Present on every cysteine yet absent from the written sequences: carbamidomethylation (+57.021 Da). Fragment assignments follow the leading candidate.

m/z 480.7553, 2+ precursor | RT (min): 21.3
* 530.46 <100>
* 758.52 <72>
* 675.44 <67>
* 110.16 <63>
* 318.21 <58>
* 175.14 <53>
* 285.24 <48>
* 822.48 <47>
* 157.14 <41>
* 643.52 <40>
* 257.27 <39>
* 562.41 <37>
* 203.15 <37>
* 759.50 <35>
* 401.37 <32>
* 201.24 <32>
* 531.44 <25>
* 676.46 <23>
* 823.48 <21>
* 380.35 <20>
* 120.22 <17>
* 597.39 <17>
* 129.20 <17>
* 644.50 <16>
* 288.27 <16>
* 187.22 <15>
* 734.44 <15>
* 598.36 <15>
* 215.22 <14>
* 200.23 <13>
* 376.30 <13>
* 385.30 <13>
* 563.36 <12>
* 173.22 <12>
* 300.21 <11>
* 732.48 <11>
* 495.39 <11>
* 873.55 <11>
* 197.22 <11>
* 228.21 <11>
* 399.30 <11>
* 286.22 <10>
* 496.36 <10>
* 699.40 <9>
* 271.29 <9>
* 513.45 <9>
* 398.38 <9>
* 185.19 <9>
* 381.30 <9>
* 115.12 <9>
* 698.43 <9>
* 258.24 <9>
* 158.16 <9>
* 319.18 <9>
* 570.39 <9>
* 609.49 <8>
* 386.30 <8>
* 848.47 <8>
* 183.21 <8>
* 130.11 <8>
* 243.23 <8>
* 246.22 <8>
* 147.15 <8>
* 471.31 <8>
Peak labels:
288.27: y2
401.37: y3
530.46: y4
643.52: y5
758.52: y6
873.55: y7
203.15: b2
318.21: b3
157.14: y1-H2O
271.29: y2-NH3
185.19: b2-H2O
300.21: b3-H2O
175.14: a2 or y1
531.44: y4+i
644.50: y5+i
759.50: y6+i
Leading candidate: SDDIEILR
Assignment confidence: 99%
Could also be: nothing close
Elemental formula: C40H69N11O16
Protein match: Metal dependent phosphohydrolase (Nmar_1706, A9A2S5)
Protein positions: 80-87
Species: Nitrosopumilus maritimus
Measured neutral mass: 959.496 Da
Stretches of unproven order: L7-R8

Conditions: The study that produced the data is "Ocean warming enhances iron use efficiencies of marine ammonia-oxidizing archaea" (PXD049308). The sample was prepared from Nitrosopumilus maritimus SCM1. Sample details: strain: SCM1; material: whole cells; medium: trace metal clean medium with 1 mM ammonia. The proteins were cleaved with trypsin. Instrument used: Orbitrap Fusion. The fragment scans are low resolution (about ±0.5 m/z).